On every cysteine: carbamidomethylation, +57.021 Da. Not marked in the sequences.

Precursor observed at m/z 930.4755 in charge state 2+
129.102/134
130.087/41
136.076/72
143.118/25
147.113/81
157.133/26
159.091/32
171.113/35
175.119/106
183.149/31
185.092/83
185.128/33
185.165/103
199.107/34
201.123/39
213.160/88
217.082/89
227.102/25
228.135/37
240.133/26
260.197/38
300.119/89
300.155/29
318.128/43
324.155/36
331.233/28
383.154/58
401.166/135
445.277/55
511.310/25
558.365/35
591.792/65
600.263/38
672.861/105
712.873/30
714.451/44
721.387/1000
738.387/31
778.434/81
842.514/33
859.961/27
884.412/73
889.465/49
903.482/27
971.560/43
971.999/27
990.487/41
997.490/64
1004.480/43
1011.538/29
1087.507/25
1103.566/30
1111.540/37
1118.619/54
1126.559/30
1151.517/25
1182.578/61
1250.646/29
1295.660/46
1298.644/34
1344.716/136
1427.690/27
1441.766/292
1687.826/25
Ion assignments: y1 = 147.113; y2 = 260.197; y3 = 331.233; y4 = 445.277; y5 = 558.365; y7 = 714.451; y8 = 842.514; y9 = 971.560; y10 = 1118.619; y12 = 1344.716; y12^2 = 672.861; y13 = 1441.766; y13^2 = 721.387; b2 = 217.082; b3 = 318.128; y1-H2O = 129.102; y1-NH3 = 130.087; y13-NH3^2 = 712.873; b3-H2O = 300.119; b4-H2O = 401.166; AI-CO internal = 157.133; TP-CO internal = 171.113; AI internal = 185.128; VI-CO internal = 185.165; TP internal = 199.107; VI internal = 213.160; PE internal = 227.102; IN internal = 228.135; TTP internal = 300.155; PPE internal = 324.155; PPEFE internal = 600.263
Best hit: TDTTPPEFEQGVINAIK
Chance of being right: 99%
PTMs: none
Elemental formula: C82H130N20O29
Theoretical neutral mass: 1858.9313 Da
Precursor mass error: +2.8 ppm
Bond coverage: 13 of 16
Stretches of unproven order: T1-D2, P6-E7, G11-V12

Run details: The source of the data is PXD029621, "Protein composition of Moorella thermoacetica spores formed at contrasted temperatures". Sample from Moorella thermoacetica ATCC 39073. Experimental condition: strain: ATCC 39073; material: spores; treatment: sporulation at 55 °C; medium: meat liver agar; extract: total spore protein extract. The digest was prepared with trypsin. MS2 spectra: HCD, acquired on Exactive Plus.